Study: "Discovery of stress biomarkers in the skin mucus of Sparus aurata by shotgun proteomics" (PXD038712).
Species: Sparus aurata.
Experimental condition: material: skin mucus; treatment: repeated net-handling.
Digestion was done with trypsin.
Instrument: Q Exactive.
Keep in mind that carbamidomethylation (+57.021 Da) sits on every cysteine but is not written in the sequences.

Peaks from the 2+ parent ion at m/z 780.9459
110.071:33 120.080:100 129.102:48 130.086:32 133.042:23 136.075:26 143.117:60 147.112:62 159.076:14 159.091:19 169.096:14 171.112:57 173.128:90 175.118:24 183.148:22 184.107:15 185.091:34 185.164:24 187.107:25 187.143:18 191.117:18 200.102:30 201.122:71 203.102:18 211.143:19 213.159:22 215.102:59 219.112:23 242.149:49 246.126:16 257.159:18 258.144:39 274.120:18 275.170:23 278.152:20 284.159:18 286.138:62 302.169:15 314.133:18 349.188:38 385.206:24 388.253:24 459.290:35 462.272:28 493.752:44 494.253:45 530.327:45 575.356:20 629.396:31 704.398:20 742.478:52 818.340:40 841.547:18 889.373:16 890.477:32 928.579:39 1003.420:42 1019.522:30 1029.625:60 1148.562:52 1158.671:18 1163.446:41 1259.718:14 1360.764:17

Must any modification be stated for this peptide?
Nope.

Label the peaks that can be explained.
129.102 [y1-H2O] | 130.086 [y1-NH3] | 147.112 [y1] | 173.128 [a2] | 201.122 [b2] | 242.149 [internal VAA] | 257.159 [y2-H2O] | 258.144 [y2-NH3] | 275.170 [y2] | 284.159 [b3-H2O] | 302.169 [b3] | 385.206 [b4-H2O] | 388.253 [y3] | 459.290 [y4] | 530.327 [y5] | 629.396 [y6] | 742.478 [y7] | 841.547 [y8] | 928.579 [y9] | 1029.625 [y10] | 1158.671 [y11] | 1259.718 [y12] | 1360.764 [y13]

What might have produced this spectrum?
SLTTETSVIVAALQK
Certainty: near certain
Probably co-isolated: VDAQEEWELLAMK [z=2] - 215.102 [b2] | 278.152 [y2] | 286.138 [b3] | 349.188 [y3] | 462.272 [y4] | 575.356 [y5] | 704.398 [y6] | 890.477 [y7] | 1019.522 [y8] | 1148.562 [y9]